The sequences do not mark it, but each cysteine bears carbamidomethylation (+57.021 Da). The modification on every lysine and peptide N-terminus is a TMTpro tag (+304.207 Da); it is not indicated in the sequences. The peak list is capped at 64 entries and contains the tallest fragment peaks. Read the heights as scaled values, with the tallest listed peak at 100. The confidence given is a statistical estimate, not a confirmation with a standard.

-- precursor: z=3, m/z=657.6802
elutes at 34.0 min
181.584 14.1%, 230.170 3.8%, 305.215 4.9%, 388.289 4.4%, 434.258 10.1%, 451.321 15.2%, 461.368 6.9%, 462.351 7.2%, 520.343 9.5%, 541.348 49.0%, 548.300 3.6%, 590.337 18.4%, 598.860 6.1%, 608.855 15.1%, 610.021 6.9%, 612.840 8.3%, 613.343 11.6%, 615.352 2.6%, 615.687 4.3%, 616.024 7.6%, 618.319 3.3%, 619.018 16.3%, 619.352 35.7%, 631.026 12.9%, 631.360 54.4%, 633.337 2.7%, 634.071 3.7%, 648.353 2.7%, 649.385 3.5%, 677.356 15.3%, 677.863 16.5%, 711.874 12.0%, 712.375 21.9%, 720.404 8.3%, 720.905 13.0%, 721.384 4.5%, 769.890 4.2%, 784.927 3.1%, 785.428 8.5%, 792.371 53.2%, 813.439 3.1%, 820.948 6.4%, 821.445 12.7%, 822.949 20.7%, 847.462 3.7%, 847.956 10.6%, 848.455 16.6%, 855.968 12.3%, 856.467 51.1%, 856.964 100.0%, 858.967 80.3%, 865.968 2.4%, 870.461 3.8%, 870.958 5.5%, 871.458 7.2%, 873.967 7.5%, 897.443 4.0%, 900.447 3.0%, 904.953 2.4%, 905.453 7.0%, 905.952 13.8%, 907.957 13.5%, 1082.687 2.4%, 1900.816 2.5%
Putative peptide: ENEDKES[+79.9663]K
Probability: 99%
PTMs: phosphorylation on S7
Calculated monoisotopic mass: 1970.0179 Da
Precursor mass error: +0.4 ppm
Intensity explained: 28%
Bond coverage: 6 of 7
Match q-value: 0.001
Fragment ions: 305.215 = tag ion; 434.258 = b1; 451.321 = y1; 520.343 = y2-H3PO4; 541.348 = y4-H3PO4++; 548.300 = b2; 590.337 = y4++; 598.860 = y5-H3PO4++; 612.840 = b5++; 613.343 = b5++ iso1; 618.319 = y2; 649.385 = y3-H3PO4; 711.874 = b7-H3PO4++; 712.375 = y6++; 720.404 = y7-H3PO4++; 720.905 = y7-H3PO4++ iso1; 792.371 = b4

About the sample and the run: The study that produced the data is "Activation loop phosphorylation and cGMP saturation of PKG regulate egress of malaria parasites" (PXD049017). This sample is of Plasmodium falciparum 3D7 origin. Recorded for this sample: strain: 3D7; material: schizonts; treatment: compound 2 for 2 h then washout for 15 min; extract: phosphopeptides (SMOAC TiO2 and Fe-NTA), high pH reversed-phase fraction; tmt mix: PKG-GFP control, pkg T695A and pkg T695E lines (rapamycin treated), 3 biological x 2 technical replicates; fraction: 4. Proteins were cut into peptides with trypsin. Mass spectrometer Orbitrap Eclipse, fragmentation CID.